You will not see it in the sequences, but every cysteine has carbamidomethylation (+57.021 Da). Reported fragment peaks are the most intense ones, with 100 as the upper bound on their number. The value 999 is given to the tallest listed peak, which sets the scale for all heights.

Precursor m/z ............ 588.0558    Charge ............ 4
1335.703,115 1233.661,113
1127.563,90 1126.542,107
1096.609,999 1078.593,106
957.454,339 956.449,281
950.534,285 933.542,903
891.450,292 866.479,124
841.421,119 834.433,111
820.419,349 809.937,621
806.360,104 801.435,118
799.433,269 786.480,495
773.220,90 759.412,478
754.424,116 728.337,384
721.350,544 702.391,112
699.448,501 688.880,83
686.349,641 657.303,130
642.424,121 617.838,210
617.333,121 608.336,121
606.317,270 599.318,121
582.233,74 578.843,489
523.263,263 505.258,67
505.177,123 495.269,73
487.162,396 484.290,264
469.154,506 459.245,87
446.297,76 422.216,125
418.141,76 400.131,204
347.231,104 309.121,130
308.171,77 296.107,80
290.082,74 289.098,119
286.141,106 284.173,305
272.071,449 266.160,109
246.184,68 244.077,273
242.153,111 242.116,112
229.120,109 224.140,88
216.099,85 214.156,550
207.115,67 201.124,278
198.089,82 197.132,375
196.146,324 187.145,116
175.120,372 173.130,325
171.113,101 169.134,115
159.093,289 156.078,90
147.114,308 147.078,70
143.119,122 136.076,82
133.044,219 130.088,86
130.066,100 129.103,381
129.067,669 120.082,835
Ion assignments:
147.114 y1 +K
284.173 y2 +H
484.290 y4 +SL
599.318 y5 +D
686.349 y6 +S
799.433 y7 +I
1096.609 y10 +PTV
1233.661 y11 +H
617.333 y11^2+
702.391 y13^2+ +GI
759.412 y14^2+ +N
809.937 y15^2+ +T
866.479 y16^2+ +L
290.082 b2 +EC
418.141 b3 +Q
505.177 b4 +S
129.103 y1-H2O
130.088 y1-NH3
266.160 y2-H2O
1078.593 y10-H2O
608.336 y11-H2O^2+
272.071 b2-H2O
400.131 b3-H2O
487.162 b4-H2O
308.171 internal GIH
422.216 internal NGIH
133.044 immonium C(cam)
Sequence: ECQSLLTNGIHPTVISDSLHK (near certain)
Molecular formula: C100H165N29O34S
Monoisotopic mass: 2348.1794 Da
Cleavages seen: 15 of 20
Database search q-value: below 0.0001
Precursor neutral mass: 2348.194 Da
Order taken from the database: E1-C2, G9-I10, P12-V14, S18-L19

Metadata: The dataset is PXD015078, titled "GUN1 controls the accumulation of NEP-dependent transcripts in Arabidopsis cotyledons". Sample from Arabidopsis thaliana. Sample details: strain: Col-0; genotype: wild type; material: seedlings (cotyledons); treatment: lincomycin; time: 6 days after sowing; extract: soluble protein fraction. Protein cleavage by trypsin. Measurements were performed with Q Exactive as the instrument.